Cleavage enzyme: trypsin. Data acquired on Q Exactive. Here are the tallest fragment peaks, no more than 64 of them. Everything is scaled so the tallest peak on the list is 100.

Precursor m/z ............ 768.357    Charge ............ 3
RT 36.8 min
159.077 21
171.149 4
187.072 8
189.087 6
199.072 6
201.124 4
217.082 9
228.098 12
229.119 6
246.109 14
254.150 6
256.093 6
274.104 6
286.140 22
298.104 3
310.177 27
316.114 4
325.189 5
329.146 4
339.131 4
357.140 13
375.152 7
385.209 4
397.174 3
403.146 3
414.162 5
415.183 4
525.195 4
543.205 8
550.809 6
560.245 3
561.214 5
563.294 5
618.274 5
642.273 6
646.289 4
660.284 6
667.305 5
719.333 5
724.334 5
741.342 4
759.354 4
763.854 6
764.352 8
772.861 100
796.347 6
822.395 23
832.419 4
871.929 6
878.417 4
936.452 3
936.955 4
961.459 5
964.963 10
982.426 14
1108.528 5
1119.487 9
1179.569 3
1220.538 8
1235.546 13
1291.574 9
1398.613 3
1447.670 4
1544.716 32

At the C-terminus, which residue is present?
Lysine (K)

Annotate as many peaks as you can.
310.177 y2 +YK, 667.305 y5 +NQD, 796.347 y6 +E, 982.426 y7 +W, 1119.487 y8 +H, 560.245 y8²⁺, 1220.538 y9 +T, 1291.574 y10 +A, 646.289 y10²⁺, 1447.670 y12 +GV, 724.334 y12²⁺, 1544.716 y13 +P, 772.861 y13²⁺, 822.395 y14²⁺ +V, 871.929 y15²⁺ +V, 936.452 y16²⁺ +E, 964.963 y17²⁺ +G, 159.077 b2 +TG, 246.109 b3 +S, 375.152 b4 +E, 561.214 b6 +GE, 660.284 b7 +V, 759.354 b8 +V, 763.854 y13-H2O²⁺, 764.352 y13-NH3²⁺, 228.098 b3-H2O, 357.140 b4-H2O, 414.162 b5-H2O, 543.205 b6-H2O, 642.273 b7-H2O, 741.342 b8-H2O, 187.072 internal EG, 189.087 internal SE-CO, 199.072 internal SE-H2O, 201.124 internal EV-CO, 217.082 internal SE, 229.119 internal EV, 254.150 internal VPG, 256.093 internal GSE-H2O, 274.104 internal GSE, 286.140 internal GEV, 298.104 internal EGE-H2O, 316.114 internal EGE, 325.189 internal PGVA, 385.209 internal GEVV, 403.146 internal SEGE, 415.183 internal EGEV, 563.294 internal PGVATH, 936.955 y16²⁺ M+1

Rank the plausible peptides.
1) TGSEGEVVPGVATHWENQDYK (confidence 99%)